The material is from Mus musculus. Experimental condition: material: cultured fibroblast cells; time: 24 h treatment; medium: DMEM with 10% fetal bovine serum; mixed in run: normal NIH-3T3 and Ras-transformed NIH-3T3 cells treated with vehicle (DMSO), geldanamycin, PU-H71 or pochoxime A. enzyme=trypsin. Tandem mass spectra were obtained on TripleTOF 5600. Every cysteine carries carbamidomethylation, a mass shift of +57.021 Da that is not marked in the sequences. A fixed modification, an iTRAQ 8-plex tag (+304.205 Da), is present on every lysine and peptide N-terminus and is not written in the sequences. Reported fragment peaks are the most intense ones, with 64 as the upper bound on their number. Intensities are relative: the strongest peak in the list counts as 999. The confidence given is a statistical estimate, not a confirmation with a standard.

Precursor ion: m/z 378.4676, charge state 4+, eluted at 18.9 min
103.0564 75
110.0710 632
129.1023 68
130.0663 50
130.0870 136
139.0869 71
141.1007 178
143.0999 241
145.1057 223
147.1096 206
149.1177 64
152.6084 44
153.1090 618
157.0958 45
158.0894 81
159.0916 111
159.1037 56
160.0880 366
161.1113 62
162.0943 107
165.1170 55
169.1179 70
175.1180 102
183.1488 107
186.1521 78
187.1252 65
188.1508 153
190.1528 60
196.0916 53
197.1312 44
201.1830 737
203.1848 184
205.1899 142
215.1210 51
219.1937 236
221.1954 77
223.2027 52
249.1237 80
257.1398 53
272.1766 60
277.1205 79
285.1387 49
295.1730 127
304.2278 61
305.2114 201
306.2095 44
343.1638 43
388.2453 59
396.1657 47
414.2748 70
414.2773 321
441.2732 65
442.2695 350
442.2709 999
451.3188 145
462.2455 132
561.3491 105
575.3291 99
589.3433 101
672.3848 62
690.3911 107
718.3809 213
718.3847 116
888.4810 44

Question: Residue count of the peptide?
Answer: The peptide has 8 residues.

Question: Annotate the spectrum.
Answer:
y1: 451.3188
b1: 442.2709
b2: 589.3433
b2++: 295.1730
b3: 718.3809
b5: 888.4810
a1: 414.2773
a2: 561.3491
a3: 690.3911
H immonium: 110.0710
whole tag: 305.2114

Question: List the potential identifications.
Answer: HFELGGDK
Posterior probability: 95%
Not ruled out: nothing close

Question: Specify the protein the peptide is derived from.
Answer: Large ribosomal subunit protein eL42 (Rpl36a, P83882), residues 90 to 97 (other genes whose proteins hold it: 1).

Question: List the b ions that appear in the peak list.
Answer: b1, b2, b3 and b5.

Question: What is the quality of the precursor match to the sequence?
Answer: Theoretical m/z = 378.4673, thus error = +0.8 ppm.